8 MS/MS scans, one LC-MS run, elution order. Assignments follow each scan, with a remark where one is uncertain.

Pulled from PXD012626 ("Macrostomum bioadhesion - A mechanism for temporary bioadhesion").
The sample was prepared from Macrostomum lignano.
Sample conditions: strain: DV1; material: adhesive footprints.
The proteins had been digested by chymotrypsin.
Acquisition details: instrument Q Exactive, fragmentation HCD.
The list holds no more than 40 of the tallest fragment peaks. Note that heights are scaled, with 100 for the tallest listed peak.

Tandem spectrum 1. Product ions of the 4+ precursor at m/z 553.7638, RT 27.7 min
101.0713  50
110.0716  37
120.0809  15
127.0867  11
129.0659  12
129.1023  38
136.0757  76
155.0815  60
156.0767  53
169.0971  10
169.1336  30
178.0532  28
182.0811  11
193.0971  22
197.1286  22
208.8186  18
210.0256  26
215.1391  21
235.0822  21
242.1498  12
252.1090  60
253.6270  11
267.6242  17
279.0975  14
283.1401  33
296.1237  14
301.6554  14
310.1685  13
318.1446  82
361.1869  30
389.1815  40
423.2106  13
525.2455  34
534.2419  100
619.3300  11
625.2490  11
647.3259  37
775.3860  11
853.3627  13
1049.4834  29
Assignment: NHPGQIQPGYAPVLDC[Carbamidomethyl]HTAH
Certainty: 90%
Could also be: nothing close
Formula: C96H142N30O29S
Fragment ions: 101.0713: imm(Q) | 110.0716: imm(H) | 127.0867: int. PG-CO | 136.0757: imm(Y) | 155.0815: int. PG | 156.0767: y1 | 169.0971: int. AP | 169.1336: int. PV-CO | 197.1286: int. PV | 235.0822: b2-NH3 | 242.1498: int. QI | 252.1090: b2 | 267.6242: b5++ | 283.1401: int. PGQ | 318.1446: y8+++ | 389.1815: int. PGYA | 525.2455: y9++ | 534.2419: b5 | 619.3300: a6 | 625.2490: y5 | 647.3259: b6 | 775.3860: b7 | 853.3627: y7 | 1049.4834: y9

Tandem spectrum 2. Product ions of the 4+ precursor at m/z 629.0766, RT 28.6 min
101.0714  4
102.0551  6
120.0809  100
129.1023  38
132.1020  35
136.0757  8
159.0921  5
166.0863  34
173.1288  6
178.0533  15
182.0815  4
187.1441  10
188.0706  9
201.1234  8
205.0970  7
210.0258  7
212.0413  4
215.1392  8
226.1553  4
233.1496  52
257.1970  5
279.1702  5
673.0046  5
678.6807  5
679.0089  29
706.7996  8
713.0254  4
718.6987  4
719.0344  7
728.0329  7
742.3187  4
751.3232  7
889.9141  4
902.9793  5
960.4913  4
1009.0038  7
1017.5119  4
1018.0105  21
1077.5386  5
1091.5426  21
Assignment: KKKYEDEINKRTAAEN[Deamidated]DFVTL
Certainty: 70%
Could also be: KKKYEDEIN[Deamidated]KRTAAENDFVTL - 15%
Species: Homo sapiens
Fragment ions under the best match: 102.0551: imm(E) | 120.0809: imm(F) | 129.1023: b2++ | 132.1020: y1 | 136.0757: imm(Y) | 173.1288: int. VT-CO | 201.1234: int. VT | 215.1392: y2-H2O | 233.1496: y2 | 257.1970: b2 | 679.0089: b17+++ | 728.0329: b18+++ | 902.9793: b15++ | 960.4913: b16++ | 1009.0038: b17-H2O++ | 1018.0105: b17++ | 1091.5426: b18++

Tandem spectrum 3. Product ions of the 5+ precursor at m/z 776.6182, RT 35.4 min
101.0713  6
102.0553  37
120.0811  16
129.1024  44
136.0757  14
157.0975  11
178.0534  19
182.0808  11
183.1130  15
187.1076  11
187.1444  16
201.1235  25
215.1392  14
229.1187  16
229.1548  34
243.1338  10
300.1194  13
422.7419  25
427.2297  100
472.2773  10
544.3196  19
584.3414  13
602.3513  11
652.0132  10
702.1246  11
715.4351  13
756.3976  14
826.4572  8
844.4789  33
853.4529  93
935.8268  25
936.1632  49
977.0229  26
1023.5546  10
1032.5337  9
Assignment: TGKTITLEVEPSDTIDNVKAKIQDKEGIPPDQQRL selected as M+2
Certainty: 90%
Could also be: nothing close
Formula: C167H282N46O59
Fragment ions: 101.0713: imm(Q) | 102.0553: imm(E) | 187.1444: int. TI-CO | 201.1235: int. EV-CO | 215.1392: int. TI | 229.1187: int. EV | 243.1338: int. LE | 300.1194: int. PSD | 422.7419: b8++ | 427.2297: y7++ | 472.2773: b9++ | 544.3196: y4 | 584.3414: b6-H2O | 602.3513: b6 | 715.4351: b7 | 756.3976: y6 | 844.4789: b8 | 853.4529: y7 | 935.8268: y25+++ | 936.1632: y25+++ isotope | 1023.5546: y9

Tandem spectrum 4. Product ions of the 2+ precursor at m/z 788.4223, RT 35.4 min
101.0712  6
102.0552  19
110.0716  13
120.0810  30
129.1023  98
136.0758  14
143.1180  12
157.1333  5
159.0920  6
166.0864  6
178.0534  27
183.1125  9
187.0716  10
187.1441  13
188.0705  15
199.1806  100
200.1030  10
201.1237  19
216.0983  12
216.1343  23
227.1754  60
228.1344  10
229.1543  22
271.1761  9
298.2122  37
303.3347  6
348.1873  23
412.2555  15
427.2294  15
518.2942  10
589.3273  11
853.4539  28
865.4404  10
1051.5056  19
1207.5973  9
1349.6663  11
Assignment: IIAAGVGEFEAGISKN
Certainty: 99%
Could also be: nothing close
Formula: C70H114N18O23
Fragment ions: 102.0552: imm(E) | 120.0810: imm(F) | 183.1125: int. IS-H2O | 187.0716: int. GE | 199.1806: a2 | 200.1030: int. AAG | 201.1237: int. IS | 216.1343: int. SK | 227.1754: b2 | 228.1344: int. AGV | 298.2122: b3 | 348.1873: y3 | 518.2942: y5 | 589.3273: y6 | 865.4404: y8 | 1051.5056: y10 | 1207.5973: y12 | 1349.6663: y14

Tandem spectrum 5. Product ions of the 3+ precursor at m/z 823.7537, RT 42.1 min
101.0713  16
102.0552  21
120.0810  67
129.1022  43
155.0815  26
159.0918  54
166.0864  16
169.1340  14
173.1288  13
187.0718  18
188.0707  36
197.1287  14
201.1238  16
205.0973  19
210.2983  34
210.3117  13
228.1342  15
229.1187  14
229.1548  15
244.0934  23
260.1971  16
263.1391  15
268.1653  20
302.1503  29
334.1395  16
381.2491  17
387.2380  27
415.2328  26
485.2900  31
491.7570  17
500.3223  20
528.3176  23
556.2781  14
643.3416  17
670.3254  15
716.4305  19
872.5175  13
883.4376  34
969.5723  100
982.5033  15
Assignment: RGQVGGDVNVEMDAAPGVDLSRIL selected as M+1
Certainty: 90%
Could also be: nothing close
Formula: C103H174N32O36S
Species: Homo sapiens
Fragment ions: 101.0713: imm(Q) | 102.0552: imm(E) | 485.2900: y9++ | 491.7570: b10++ | 556.2781: b11++ | 670.3254: b7 | 716.4305: y6 | 872.5175: y8 | 883.4376: b9 | 969.5723: y9 | 982.5033: b10

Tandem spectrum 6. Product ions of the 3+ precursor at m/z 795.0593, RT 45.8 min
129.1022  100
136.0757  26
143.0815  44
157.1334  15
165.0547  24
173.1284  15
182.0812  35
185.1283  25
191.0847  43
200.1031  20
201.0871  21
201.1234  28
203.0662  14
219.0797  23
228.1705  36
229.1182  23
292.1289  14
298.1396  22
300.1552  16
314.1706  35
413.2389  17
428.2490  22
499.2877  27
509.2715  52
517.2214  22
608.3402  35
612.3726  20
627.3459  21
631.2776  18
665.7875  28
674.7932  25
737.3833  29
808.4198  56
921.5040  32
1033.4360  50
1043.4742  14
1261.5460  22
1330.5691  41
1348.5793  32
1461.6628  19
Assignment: SMDNSRNLDLDSIIAEVKAQY selected as M+1
Certainty: 99%
Could also be: nothing close
Formula: C100H164N28O37S
Species: Homo sapiens
Fragment ions: 136.0757: imm(Y) | 157.1334: int. IA-CO | 173.1284: int. SI-CO | 182.0812: y1 | 185.1283: int. IA | 191.0847: a2 | 200.1031: int. AQ | 201.0871: int. AE | 201.1234: int. SI | 203.0662: int. DS | 219.0797: b2 | 228.1705: int. VK | 229.1182: int. LD | 292.1289: y2-H2O | 300.1552: int. AEV | 314.1706: int. IAE | 413.2389: int. IAEV | 428.2490: int. AEVK | 509.2715: y4 | 517.2214: b9++ | 608.3402: y5 | 631.2776: b11++ | 665.7875: b12-H2O++ | 674.7932: b12++ | 737.3833: y6 | 808.4198: y7 | 921.5040: y8 | 1033.4360: b9 | 1261.5460: b11 | 1330.5691: b12-H2O | 1348.5793: b12 | 1461.6628: b13

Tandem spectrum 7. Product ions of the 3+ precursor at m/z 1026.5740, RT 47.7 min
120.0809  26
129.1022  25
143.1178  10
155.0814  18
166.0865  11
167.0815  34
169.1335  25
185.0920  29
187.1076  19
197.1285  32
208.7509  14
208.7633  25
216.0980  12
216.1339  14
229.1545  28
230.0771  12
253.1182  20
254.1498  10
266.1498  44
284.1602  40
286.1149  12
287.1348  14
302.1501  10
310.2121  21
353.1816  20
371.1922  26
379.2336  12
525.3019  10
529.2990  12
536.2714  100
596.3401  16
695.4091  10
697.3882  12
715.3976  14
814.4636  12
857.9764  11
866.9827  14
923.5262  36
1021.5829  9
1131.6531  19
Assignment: DVSKVSVPVIGGHSGVTIIPVISQAVPSVSF selected as M+2
Certainty: 90%
Could also be: nothing close
Formula: C140H231N35O42
Fragment ions: 120.0809: imm(F) | 166.0865: y1 | 187.1076: a2 | 253.1182: y2 | 266.1498: int. SVP-H2O | 284.1602: int. SVP | 287.1348: int. SQA | 310.2121: int. PVI | 371.1922: int. PSVS | 525.3019: int. PVISQ | 529.2990: b5 | 536.2714: y5 | 596.3401: int. PVISQA | 697.3882: b7-H2O | 715.3976: b7 | 857.9764: b18-H2O++ | 866.9827: b18++ | 923.5262: b19++ | 1021.5829: b21++

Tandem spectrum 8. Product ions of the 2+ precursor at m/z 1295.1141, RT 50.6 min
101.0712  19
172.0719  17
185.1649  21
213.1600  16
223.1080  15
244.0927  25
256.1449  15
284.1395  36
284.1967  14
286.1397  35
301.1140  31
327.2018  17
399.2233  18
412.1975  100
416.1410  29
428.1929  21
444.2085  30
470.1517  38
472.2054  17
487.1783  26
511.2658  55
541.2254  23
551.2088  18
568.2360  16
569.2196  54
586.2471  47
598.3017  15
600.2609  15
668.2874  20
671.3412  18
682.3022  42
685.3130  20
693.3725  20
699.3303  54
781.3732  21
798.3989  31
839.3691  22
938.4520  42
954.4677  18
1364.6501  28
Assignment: IVNGEDAVPGSWPWQVSLQDSTGF
Certainty: 90%
Could also be: nothing close
Formula: C117H169N29O38
Species: Bos taurus
Fragment ions: 101.0712: imm(Q) | 185.1649: a2 | 213.1600: b2 | 223.1080: y2 | 286.1397: int. DAV | 301.1140: int. NGE | 327.2018: b3 | 412.1975: int. PWQ | 416.1410: int. NGED | 428.1929: int. PGSW | 444.2085: int. SLQD | 511.2658: int. PWQV | 598.3017: int. PWQVS | 682.3022: b7-NH3 | 699.3303: b7 | 781.3732: b8-NH3 | 798.3989: b8 | 1364.6501: y12